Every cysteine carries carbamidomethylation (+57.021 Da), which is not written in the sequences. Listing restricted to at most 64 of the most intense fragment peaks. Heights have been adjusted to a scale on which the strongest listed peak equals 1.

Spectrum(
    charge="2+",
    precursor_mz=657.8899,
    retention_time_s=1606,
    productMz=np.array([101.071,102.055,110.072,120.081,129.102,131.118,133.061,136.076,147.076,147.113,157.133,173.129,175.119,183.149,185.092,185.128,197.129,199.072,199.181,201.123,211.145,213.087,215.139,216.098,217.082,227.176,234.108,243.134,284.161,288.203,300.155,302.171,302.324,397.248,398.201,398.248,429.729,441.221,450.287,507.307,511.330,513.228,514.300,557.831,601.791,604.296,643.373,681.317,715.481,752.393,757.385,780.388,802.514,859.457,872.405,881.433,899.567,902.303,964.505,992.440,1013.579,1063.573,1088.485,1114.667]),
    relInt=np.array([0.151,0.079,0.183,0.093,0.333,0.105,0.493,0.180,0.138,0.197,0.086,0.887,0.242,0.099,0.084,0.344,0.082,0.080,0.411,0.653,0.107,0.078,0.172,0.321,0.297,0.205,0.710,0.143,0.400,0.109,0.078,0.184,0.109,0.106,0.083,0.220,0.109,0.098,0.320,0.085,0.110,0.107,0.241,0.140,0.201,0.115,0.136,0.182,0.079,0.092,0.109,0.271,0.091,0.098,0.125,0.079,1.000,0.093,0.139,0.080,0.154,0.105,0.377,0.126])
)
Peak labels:
  147.113 y1 +K
  715.481 y6
  802.514 y7 +S
  899.567 y8 +P
  450.287 y8^2+
  507.307 y9^2+ +N
  1114.667 y10 +T
  557.831 y10^2+
  201.123 b2 +SL
  302.171 b3 +T
  129.102 y1-18
  284.161 b3-18
  398.201 b4-18
  173.129 a2
Suggested sequence: SLTNPSTVVLRK (confidence 99%)
Elemental formula: C57H103N17O18; Calculated mass: 1313.7667 Da; Mass error: -1.1 ppm; Share of listed intensity explained: 35%; Measured neutral mass: 1313.765 Da; Residues the ladder does not order: S1-L2, T7-R11

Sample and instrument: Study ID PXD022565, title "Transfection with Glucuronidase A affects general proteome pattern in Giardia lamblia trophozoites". The biological source of the sample is Giardia duodenalis assemblage B. Recorded for this sample: strain: WBC6; material: trophozoites; genotype: wild type (untransfected); medium: modified TYI-S-33. Cleaved with trypsin. MS2 spectra: HCD, acquired on Q Exactive HF.